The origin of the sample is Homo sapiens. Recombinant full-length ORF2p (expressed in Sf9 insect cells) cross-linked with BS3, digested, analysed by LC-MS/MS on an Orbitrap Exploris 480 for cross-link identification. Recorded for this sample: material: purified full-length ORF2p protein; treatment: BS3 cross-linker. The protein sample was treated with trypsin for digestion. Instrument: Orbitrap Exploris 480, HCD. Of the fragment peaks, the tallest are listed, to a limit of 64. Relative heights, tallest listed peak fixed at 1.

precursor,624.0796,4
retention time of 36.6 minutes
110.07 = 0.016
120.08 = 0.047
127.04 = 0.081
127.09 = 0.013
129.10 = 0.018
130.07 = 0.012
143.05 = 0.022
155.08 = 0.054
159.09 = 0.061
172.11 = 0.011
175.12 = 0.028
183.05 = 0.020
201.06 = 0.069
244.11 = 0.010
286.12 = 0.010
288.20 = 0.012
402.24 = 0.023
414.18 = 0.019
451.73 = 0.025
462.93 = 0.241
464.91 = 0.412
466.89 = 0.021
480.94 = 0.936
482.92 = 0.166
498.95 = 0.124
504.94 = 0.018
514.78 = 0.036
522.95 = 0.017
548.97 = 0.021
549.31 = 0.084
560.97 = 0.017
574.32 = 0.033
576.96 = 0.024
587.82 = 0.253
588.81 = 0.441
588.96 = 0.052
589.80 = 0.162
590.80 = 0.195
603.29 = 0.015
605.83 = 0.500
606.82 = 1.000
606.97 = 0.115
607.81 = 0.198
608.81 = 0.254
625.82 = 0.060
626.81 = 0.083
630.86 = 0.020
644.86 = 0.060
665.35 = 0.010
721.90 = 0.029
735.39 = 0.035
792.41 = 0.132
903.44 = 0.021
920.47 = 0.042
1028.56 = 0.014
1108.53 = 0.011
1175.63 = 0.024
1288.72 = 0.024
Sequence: KLIHHDQVGFIPGMQGWFNIR
Chance of being right: 0.90
Formula: C116H173N33O27S | Monoisotopic mass: 2492.2899 Da | Precursor mass error: -0.3 ppm | Matched intensity: 11% | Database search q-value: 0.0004 | Source protein: LINE-1 retrotransposable element ORF2 protein (O00370)
Fragment assignments: 175.12 is y1, 288.20 is y2, 402.24 is y3, 549.31 is y4, 735.39 is y5, 792.41 is y6, 920.47 is y7, 1108.53 is y9, 603.29 is y10++, 1028.56 is b9, 514.78 is b9++, 1175.63 is b10, 1288.72 is b11, 644.86 is b11++, 721.90 is b13++, 903.44 is y7-NH3, 110.07 is immonium H, 120.08 is immonium F, 159.09 is immonium W